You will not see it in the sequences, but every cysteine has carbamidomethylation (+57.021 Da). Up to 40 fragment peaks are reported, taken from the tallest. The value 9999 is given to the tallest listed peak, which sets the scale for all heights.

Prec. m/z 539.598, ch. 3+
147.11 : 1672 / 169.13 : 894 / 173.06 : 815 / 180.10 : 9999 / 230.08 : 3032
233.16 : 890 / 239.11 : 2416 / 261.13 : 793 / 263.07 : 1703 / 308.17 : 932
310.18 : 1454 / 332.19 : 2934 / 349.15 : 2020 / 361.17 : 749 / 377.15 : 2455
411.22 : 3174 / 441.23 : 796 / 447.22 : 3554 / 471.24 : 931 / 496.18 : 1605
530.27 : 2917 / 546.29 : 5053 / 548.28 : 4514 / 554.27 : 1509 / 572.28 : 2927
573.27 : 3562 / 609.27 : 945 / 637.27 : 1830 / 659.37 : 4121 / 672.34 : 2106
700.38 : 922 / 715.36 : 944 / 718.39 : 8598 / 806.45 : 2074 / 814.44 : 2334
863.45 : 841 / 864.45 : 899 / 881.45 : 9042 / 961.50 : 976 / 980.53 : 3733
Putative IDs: {"LM[+15.9949]DGGFVYGIHTYK": "confident"}
Formula: C75H109N17O21S
Fragment ions:
| m/z | ion |
|---|---|
| 147.11 | y1+ |
| 230.08 | internal DGG |
| 261.13 | b2+ |
| 308.17 | internal GIH |
| 310.18 | y2+ |
| 377.15 | internal DGGF |
| 411.22 | y3+ |
| 441.23 | y7++ |
| 471.24 | internal YGIH |
| 530.27 | y4-H2O+ |
| 548.28 | y4+ |
| 573.27 | b6-CH4SO+ |
| 609.27 | a6+ |
| 637.27 | b6+ |
| 700.38 | y6-H2O+ |
| 718.39 | y6+ |
| 863.45 | y7-H2O+ |
| 864.45 | y7-H2O+ iso1 |
| 881.45 | y7+ |
| 980.53 | y8+ |

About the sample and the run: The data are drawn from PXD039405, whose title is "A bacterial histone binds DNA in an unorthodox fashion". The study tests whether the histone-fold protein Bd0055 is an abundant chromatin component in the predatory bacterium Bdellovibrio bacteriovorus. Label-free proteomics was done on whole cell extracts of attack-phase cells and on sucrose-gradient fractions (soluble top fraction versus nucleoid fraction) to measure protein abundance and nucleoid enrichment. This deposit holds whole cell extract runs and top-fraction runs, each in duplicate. Recorded for this sample: organism: Bdellovibrio bacteriovorus; material: cells; extract: whole cell extract; method: Q Exactive, HCD, 120 min gradient. Cleaved with trypsin. Fragment ions were generated by HCD.